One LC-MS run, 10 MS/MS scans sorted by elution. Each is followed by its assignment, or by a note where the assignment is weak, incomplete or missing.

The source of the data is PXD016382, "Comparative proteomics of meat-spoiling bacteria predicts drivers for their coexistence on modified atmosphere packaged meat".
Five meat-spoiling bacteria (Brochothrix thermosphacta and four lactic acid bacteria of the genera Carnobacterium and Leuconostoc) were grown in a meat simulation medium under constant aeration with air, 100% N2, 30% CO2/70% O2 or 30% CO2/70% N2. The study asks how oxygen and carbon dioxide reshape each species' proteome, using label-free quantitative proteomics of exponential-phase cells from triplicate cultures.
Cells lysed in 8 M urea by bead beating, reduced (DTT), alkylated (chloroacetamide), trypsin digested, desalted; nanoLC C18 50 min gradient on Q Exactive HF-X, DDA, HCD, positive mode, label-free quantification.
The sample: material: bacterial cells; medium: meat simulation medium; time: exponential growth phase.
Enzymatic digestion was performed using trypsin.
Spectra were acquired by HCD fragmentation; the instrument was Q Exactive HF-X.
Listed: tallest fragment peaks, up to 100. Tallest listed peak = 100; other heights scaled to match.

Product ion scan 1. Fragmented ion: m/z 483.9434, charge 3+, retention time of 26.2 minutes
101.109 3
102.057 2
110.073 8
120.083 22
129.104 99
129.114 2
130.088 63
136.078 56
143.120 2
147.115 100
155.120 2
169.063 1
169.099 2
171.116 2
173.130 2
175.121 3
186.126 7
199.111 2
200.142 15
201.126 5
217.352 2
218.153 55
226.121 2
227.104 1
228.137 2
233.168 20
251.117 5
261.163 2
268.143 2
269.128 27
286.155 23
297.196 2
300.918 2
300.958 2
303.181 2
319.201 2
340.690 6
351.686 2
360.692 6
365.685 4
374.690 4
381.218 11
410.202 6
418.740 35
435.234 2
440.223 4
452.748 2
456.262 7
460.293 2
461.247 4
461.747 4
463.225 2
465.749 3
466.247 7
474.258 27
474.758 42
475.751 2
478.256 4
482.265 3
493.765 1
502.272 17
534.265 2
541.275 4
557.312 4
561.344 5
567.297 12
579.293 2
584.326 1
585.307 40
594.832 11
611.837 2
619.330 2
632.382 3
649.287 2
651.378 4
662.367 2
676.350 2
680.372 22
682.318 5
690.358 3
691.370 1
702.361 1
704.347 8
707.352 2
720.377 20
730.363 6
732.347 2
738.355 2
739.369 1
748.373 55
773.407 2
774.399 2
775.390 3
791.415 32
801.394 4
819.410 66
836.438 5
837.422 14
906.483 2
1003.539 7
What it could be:
#1 FIGKPAKQEMTAK with an M+1 precursor - 99%
Chemical formula: C65H109N17O18S; Theoretical neutral mass: 1447.7857 Da; Protein match: Potassium-transporting ATPase potassium-binding subunit (kdpA, A0A2X0S3T1); Species: Brochothrix thermosphacta; Precursor neutral mass: 1448.808 Da (M+1 peak)
Annotated peaks: immonium K 101.11, immonium E 102.06, immonium F 120.08, y1-H2O 129.10, y1-NH3 130.09, y1 147.12, y2-H2O 200.14, y2-NH3 201.13, y2 218.15, a2 233.17, b2 261.16, KPA internal 297.20, y3 319.20, y9 2+ 502.27, y10-H2O 2+ 557.31, y5 579.29, y11 2+ 594.83, y12 2+ 651.38, y6 707.35, y8 906.48, y9 1003.54

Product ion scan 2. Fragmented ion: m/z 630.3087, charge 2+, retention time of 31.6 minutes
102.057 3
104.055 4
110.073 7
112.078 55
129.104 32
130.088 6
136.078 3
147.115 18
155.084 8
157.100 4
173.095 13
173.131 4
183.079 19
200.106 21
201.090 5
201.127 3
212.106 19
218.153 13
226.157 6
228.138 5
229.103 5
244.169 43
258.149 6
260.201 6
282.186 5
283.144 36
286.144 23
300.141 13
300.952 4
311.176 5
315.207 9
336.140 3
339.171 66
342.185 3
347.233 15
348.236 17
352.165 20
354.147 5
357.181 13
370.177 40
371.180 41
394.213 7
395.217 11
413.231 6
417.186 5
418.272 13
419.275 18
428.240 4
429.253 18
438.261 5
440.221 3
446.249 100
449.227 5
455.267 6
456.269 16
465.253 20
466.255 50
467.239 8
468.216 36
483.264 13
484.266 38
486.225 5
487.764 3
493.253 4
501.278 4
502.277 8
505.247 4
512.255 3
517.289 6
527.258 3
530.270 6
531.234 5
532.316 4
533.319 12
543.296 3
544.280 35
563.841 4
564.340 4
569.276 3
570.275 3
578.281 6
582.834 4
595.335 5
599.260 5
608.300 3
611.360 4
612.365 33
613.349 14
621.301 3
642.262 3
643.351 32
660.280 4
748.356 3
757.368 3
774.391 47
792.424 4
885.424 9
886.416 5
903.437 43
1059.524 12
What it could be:
#1 EAK[Formyl]EMVDNAPK - 90%
Chemical formula: C52H86N14O20S; Theoretical neutral mass: 1258.5864 Da; Protein match: Large ribosomal subunit protein bL12 (rplL, A0A1D2L462); Species: Brochothrix thermosphacta; Precursor neutral mass: 1258.603 Da
Annotated peaks: a1 102.06, immonium M 104.06, y1-H2O 129.10, y1-NH3 130.09, y1 147.12, a2 173.10, b2-H2O 183.08, b2 201.09, y2-H2O 226.16, y2 244.17, NAP internal 283.14, y3 315.21, b3-H2O 339.17, b3 357.18, K[Formyl]EM internal 417.19, y4 429.25, b4-H2O 468.22, b4 486.23, y5-NH3 527.26, y9 2+ 530.27, y5 544.28, b5-H2O 599.26, prec-H2O 2+ 621.30, y6 643.35, y7-NH3 757.37, y7 774.39, y8-H2O 885.42, y8-NH3 886.42, y8 903.44, y9 1059.52

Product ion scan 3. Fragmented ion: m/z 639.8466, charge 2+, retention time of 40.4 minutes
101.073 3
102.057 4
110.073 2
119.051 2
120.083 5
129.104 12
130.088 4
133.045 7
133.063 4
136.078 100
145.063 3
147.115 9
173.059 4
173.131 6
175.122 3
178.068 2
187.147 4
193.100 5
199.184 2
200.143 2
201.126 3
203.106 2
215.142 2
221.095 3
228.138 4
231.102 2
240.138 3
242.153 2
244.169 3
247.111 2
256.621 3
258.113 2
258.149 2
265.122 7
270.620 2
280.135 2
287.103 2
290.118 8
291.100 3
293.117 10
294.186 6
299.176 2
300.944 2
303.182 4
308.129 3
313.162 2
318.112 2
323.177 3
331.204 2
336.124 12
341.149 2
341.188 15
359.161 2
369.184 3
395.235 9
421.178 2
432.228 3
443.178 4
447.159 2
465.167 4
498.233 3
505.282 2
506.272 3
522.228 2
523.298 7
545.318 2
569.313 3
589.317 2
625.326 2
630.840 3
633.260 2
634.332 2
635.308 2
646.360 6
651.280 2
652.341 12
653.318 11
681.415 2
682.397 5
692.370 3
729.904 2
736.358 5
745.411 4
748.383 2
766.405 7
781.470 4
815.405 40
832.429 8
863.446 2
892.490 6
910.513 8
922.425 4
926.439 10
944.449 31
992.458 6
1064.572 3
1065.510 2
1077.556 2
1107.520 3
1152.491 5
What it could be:
#1 TD[Dehydrated]GIEVLTHSPK - 35%
Precursor neutral mass: 1277.679 Da
Annotated peaks: immonium E 102.06, immonium H 110.07, y1-H2O 129.10, y1-NH3 130.09, y1 147.12, y2 244.17, y3 331.20, a4 341.19, b4 369.18, b5 498.23, y5 569.31, y11 2+ 589.32, prec-H2O 2+ 630.84, y6 682.40, b7-H2O 692.37, y7 781.47, y8 910.51

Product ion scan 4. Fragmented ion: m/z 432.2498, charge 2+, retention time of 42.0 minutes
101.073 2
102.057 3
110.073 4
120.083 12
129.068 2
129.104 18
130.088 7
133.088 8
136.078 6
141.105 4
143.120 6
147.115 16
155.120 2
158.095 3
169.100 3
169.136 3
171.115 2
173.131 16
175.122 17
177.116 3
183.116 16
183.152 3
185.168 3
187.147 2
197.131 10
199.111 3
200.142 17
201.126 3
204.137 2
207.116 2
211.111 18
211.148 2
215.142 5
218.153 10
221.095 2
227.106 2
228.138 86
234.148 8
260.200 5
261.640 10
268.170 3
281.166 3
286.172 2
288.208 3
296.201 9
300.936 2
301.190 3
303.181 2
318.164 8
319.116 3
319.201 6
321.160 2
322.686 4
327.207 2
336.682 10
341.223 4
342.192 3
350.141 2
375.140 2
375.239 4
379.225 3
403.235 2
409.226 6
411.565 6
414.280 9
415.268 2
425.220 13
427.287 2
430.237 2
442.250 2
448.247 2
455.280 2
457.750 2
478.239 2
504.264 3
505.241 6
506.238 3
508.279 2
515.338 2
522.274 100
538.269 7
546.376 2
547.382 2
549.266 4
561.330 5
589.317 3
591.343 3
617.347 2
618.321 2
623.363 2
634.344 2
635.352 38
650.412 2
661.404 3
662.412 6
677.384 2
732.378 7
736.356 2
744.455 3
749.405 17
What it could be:
#1 LNLPSYR with an M+1 precursor - 98%
Chemical formula: C39H63N11O11; Theoretical neutral mass: 861.4709 Da; Protein match: XRE family transcriptional regulator (CNY62_06040, A0A1D2M0A2); Species: Brochothrix thermosphacta; Precursor neutral mass: 862.485 Da (M+1 peak)
Annotated peaks: immonium Y 136.08, y1-NH3 158.10, y1 175.12, LP-CO internal 183.15, a2 200.14, b2-NH3 211.11, LP internal 211.15, b2 228.14, y4 2+ 261.64, y2-NH3 321.16, b3 341.22, y3 425.22, y4-H2O 504.26, b5-NH3 508.28, y4 522.27, y5-H2O 617.35, y6-NH3 732.38, y6 749.41

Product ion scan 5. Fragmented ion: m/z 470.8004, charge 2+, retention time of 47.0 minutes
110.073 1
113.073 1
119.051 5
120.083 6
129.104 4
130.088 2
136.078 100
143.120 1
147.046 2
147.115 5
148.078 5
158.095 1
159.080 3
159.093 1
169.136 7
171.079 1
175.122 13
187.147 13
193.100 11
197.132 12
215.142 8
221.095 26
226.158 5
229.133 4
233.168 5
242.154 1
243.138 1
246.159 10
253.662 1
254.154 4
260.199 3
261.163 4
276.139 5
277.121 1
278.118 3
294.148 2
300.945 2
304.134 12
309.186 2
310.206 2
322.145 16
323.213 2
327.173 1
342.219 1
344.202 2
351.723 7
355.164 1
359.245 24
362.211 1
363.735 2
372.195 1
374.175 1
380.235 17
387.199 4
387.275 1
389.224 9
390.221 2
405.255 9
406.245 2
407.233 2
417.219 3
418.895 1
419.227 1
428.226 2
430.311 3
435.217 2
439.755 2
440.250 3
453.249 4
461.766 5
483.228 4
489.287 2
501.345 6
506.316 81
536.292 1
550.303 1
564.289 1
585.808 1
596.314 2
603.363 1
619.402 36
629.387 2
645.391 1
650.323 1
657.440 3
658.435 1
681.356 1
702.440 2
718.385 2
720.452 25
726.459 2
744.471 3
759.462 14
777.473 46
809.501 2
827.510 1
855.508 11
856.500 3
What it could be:
#1 LTS[Dehydrated]GVAGLLK - 20%
#2 LT[Dehydrated]SGVAGLLK - 15%
The peaks do not settle the modification site.
Precursor neutral mass: 939.586 Da
Annotated peaks for the first candidate: y1-H2O 129.10, y1-NH3 130.09, y1 147.12, a2 187.15, b2-H2O 197.13, b2 215.14, y2 260.20, y8 2+ 363.74, y9-H2O 2+ 405.26, y4 430.31, b5 440.25, y5 501.35, b7-H2O 550.30, y7 657.44, y8 726.46, y9-H2O 809.50, y9 827.51

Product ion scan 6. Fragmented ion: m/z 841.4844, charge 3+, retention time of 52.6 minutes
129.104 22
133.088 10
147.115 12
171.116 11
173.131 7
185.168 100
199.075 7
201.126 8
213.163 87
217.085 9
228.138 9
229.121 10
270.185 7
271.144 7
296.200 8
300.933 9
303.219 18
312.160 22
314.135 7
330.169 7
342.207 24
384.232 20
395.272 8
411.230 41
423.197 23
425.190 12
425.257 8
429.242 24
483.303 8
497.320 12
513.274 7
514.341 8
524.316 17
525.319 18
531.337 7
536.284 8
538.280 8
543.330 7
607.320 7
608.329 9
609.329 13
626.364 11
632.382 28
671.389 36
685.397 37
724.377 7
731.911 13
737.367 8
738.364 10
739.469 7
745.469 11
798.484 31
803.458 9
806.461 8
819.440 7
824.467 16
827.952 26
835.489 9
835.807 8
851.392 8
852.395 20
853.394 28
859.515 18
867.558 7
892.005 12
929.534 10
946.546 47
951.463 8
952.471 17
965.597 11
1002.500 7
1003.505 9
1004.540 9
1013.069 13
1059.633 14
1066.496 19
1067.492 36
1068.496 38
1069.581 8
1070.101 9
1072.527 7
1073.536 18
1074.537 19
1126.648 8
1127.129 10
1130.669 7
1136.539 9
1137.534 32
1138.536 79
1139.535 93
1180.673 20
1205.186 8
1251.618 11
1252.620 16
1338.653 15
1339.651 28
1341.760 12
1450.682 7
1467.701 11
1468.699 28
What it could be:
#1 IGVNLELKPTDPNALSNITLDRK with an M+1 precursor - 99%
Chemical formula: C110H189N31O36; Theoretical neutral mass: 2520.3912 Da; Precursor neutral mass: 2521.431 Da (M+1 peak)
Annotated peaks: y1-H2O 129.10, y1 147.12, b2 171.12, b3 270.19, GVN internal 271.14, y2 303.22, TLD-H2O internal 312.16, TLD internal 330.17, b4 384.23, b5 497.32, b10-H2O 2+ 524.32, y4 531.34, b6-NH3 609.33, b6 626.36, y5 632.38, y12 2+ 671.39, b14 2+ 731.91, y6 745.47, y22 3+ 803.46, y15-NH3 2+ 819.44, y15 2+ 827.95, y7 859.52, y16 2+ 892.01, y8 946.55, y18 2+ 1013.07, y9 1059.63, y10 1130.67, b11 1180.67, y12 1341.76

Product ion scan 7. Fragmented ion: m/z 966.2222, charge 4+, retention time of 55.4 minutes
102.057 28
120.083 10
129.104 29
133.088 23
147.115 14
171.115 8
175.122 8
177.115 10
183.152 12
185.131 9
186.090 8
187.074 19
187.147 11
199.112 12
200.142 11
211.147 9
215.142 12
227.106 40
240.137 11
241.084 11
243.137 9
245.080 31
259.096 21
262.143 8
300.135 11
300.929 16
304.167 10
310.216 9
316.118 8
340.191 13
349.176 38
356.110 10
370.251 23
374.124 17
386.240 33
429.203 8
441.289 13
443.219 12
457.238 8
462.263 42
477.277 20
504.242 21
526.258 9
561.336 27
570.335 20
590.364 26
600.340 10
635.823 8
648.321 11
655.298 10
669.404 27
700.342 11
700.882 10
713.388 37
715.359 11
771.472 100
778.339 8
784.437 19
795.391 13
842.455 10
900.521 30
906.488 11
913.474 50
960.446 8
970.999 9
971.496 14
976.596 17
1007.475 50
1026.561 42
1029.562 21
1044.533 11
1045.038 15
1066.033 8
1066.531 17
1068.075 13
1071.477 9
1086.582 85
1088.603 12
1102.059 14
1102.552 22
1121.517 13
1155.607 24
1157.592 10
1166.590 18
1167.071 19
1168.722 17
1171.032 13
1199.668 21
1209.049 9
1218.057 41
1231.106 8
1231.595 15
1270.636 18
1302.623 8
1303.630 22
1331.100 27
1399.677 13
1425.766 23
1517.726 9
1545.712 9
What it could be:
#1 KAAVAEVDEIEDEEEDFEEKEPELGEEPIVLSDK with an M+2 precursor - 99%
Chemical formula: C166H259N37O68; Theoretical neutral mass: 3858.7946 Da; Protein match: Probable DNA-directed RNA polymerase subunit delta (rpoE, A0A1D2LST6); Species: Brochothrix thermosphacta; Precursor neutral mass: 3860.860 Da (M+2 peak)
Annotated peaks: immonium E 102.06, immonium F 120.08, y1-H2O 129.10, y1 147.12, AV internal 171.12, b4-NH3 2+ 177.12, PI-CO internal 183.15, GE internal 187.07, EP-CO internal 199.11, b2 200.14, PI internal 211.15, EI-CO internal 215.14, EP internal 227.11, EE-H2O internal 241.08, EI internal 243.14, DE internal 245.08, EE internal 259.10, y2 262.14, PIV internal 310.22, GEE internal 316.12, PEL internal 340.19, y3 349.18, b4 370.25, EDE internal 374.12, y7 2+ 386.24, ELGE internal 429.20, b5 441.29, b9 2+ 457.24, y4 462.26, PELGE internal 526.26, y5 561.34, b6 570.34, y11 2+ 600.34, b12 2+ 635.82, b7 669.40, b13 2+ 700.34, y13 2+ 713.39, y7 771.47, b8 784.44, y8 900.52, y16 2+ 906.49, b9 913.47, b17 2+ 960.45, y17 2+ 971.00, y17 2+ M+1 971.50, b10 1026.56, y9 1029.56, y18 2+ 1044.53, y18 2+ M+1 1045.04, y10 1086.58, y19 2+ 1102.06, y19 2+ M+1 1102.55, b11 1155.61, y11 1199.67, b21-H2O 2+ 1209.05, b21 2+ 1218.06, y21 2+ 1231.11, b12 1270.64, b23 2+ 1331.10, b13 1399.68, y13 1425.77

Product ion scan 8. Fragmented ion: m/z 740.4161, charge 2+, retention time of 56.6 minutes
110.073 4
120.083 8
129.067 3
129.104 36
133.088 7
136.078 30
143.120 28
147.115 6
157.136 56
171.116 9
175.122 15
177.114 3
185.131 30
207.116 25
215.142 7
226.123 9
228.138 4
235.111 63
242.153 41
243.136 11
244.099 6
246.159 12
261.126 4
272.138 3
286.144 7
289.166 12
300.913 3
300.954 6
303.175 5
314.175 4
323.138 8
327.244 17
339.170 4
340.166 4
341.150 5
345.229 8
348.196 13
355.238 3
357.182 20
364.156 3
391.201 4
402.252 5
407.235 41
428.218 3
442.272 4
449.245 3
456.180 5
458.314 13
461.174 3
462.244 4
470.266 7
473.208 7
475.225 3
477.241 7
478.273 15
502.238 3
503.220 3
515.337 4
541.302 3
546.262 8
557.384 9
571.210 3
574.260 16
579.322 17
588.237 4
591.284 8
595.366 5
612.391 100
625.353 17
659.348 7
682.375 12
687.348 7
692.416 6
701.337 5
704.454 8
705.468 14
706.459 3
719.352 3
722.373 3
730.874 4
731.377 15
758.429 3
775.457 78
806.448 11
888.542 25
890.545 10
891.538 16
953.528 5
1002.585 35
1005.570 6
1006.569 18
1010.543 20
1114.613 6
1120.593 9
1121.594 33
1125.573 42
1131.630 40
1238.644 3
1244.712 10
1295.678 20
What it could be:
#1 YAIENLYPLINR with an M+1 precursor - 99%
Chemical formula: C69H107N17O19; Theoretical neutral mass: 1477.7929 Da; Protein match: DUF262 domain-containing protein (CNY62_09885, A0A291KHV5); Species: Brochothrix thermosphacta; Precursor neutral mass: 1478.818 Da (M+1 peak)
Annotated peaks: immonium Y 136.08, y1 175.12, a2 207.12, b2 235.11, y2-NH3 272.14, y2 289.17, AIE internal 314.18, IEN-H2O internal 339.17, b3 348.20, IEN internal 357.18, NLY internal 391.20, y3 402.25, AIEN internal 428.22, a4 449.25, IENL internal 470.27, b4 477.24, y4 515.34, b5-NH3 574.26, b5 591.28, y5-NH3 595.37, y5 612.39, b6-NH3 687.35, y6-NH3 758.43, y6 775.46, y7 888.54, y8 1002.59, y9-NH3 1114.61, y9 1131.63, y10 1244.71

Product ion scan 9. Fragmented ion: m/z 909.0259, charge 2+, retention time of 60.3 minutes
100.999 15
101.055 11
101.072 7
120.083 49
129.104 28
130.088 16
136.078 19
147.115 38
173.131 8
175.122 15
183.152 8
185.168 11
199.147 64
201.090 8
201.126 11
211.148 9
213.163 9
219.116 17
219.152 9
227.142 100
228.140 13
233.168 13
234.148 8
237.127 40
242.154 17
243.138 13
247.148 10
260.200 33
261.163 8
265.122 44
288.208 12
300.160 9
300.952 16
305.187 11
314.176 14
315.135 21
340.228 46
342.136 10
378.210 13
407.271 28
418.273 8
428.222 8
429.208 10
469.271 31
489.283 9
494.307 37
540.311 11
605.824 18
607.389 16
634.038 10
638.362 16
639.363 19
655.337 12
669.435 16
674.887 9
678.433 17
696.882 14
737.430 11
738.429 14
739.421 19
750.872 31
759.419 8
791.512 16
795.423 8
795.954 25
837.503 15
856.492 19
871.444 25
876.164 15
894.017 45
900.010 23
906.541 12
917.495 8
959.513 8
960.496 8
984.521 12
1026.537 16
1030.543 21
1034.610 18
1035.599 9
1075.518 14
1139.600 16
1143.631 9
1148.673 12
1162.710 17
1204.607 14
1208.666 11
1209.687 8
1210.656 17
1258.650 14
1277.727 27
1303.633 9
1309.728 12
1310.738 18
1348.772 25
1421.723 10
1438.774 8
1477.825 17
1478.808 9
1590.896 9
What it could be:
#1 [Delta:H(2)C(2)]-SLLEADKQDLALSFLK - 85%
Theoretical neutral mass: 1815.9982 Da; Protein match: Phosphoglycerate kinase (pgk, A0A1D2KJJ8); Species: Brochothrix thermosphacta; Precursor neutral mass: 1816.037 Da
Annotated peaks: immonium Q 101.07, immonium F 120.08, y1-H2O 129.10, y1-NH3 130.09, y1 147.12, a2 199.15, b2 227.14, y2 260.20, DLA internal 300.16, LEA internal 314.18, b3 340.23, y3 407.27, QDLA internal 428.22, b4 469.27, y4 494.31, b5 540.31, b11 2+ 605.82, y5 607.39, y11 2+ 639.36, b6 655.34, y12 2+ 674.89, y6 678.43, b13-H2O 2+ 696.88, y7 791.51, y14 2+ 795.95, prec-H2O 2+ 900.01, y8 906.54, y9 1034.61, b10 1139.60, y10 1162.71, b11 1210.66, y11 1277.73, y12 1348.77, y13 1477.83, y14 1590.90

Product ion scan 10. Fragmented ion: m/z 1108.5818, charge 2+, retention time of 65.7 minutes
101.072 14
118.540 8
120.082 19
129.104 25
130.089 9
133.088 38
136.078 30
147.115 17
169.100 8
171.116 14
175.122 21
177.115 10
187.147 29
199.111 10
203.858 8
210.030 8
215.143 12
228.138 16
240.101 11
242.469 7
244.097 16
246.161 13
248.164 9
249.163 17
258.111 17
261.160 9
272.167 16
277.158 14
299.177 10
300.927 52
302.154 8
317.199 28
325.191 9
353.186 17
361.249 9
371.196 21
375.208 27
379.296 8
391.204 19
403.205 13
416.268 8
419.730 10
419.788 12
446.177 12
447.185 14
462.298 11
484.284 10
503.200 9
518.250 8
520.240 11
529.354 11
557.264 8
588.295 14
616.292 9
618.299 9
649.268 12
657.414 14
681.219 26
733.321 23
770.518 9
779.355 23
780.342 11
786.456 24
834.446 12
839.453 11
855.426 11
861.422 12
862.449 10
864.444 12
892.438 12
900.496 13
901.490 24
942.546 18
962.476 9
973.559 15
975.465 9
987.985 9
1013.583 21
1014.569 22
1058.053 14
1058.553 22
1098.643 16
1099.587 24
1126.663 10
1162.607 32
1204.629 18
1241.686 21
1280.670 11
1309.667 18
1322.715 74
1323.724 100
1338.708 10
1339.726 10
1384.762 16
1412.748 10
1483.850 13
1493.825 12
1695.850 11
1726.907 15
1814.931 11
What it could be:
#1 TPGFSGADLEN[Deamidated]LLNEGALVAAR - 70%
#2 TPGFSGADLENLLN[Deamidated]EGALVAAR - 25%
The peaks do not settle the modification site.
Protein match: ATP-dependent zinc metalloprotease FtsH (ftsH, A0A1D2KGM4); Species: Brochothrix thermosphacta; Precursor neutral mass: 2215.149 Da
Annotated peaks for the first candidate: immonium F 120.08, a2 171.12, y1 175.12, b2 199.11, a3 228.14, y2 246.16, y3 317.20, a4 375.21, b4 403.21, y4 416.27, y5 529.35, b7 618.30, y7 657.41, b8 733.32, y8 786.46, y9 900.50, b10 975.47, y10 1013.58, y21 2+ 1058.05, y21 2+ M+1 1058.55, prec-H2O 2+ 1099.59, y11 1126.66, y12 1241.69, y14 1483.85, y17 1726.91